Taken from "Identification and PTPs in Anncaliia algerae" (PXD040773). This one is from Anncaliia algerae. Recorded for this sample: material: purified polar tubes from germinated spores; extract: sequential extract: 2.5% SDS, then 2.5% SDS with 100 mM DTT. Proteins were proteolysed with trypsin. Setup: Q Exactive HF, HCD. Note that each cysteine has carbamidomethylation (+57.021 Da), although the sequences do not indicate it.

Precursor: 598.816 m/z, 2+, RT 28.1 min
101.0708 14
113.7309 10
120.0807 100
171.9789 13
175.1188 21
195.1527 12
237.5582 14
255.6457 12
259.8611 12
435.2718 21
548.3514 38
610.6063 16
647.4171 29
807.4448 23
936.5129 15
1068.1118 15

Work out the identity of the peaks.
175.1188 is y1; 435.2718 is y3; 548.3514 is y4; 647.4171 is y5; 807.4448 is y6; 101.0708 is immonium Q; 120.0807 is immonium F

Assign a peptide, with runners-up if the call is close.
FNQCVIFLR
Estimated probability: 0.99

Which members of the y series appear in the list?
y1, y3, y4, y5 and y6.

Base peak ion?
m/z: 120.0807 | Ion: immonium F | Description: the immonium ion of phenylalanine